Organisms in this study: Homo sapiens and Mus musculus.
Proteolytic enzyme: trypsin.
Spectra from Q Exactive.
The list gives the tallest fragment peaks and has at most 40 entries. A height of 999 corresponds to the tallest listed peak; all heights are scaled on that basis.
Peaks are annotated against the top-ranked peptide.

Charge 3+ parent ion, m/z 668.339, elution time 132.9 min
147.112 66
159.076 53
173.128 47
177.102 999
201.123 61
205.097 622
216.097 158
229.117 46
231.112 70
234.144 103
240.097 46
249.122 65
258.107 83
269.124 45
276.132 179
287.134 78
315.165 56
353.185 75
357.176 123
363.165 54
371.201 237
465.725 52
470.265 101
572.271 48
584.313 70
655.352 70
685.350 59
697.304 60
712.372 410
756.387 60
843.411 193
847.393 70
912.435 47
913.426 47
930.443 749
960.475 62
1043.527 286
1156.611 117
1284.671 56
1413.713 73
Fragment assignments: 147.11 y1 +K, 234.14 y2 +S, 371.20 y3 +H, 584.31 y5 +NV, 655.35 y6 +A, 712.37 y7 +G, 843.41 y8 +M, 930.44 y9 +S, 465.73 y9(2+), 1043.53 y10 +I, 1156.61 y11 +L, 1284.67 y12 +Q, 1413.71 y13 +E, 205.10 b2 +GF, 276.13 b3 +A, 363.17 b4 +S, 847.39 b8, 960.48 b9 +L, 912.44 y9-H2O, 177.10 a2, 159.08 int. AS, 173.13 int. IS-CO, 201.12 int. IS, 216.10 int. SQ, 229.12 int. VE, 240.10 int. EQ-H2O, 258.11 int. EQ, 269.12 int. ASQ-H2O, 287.13 int. ASQ, 315.17 int. SQV, 357.18 int. QVE
Top candidate: GFASQVEQLISMGANVHSK, very strong
PTMs: none
Chemical formula: C86H139N25O28S
Calculated monoisotopic mass: 2001.9942 Da
Matched intensity: 90%
Bond coverage: 15 of 18
Protein match: 3'-5' RNA helicase YTHDC2 (YTHDC2, Q9H6S0)
Residues: 518-536
Protein's organism: Homo sapiens
Precursor neutral mass: 2001.995 Da
Order not shown by the fragments: G1-F2, Q5-V6, N15-V16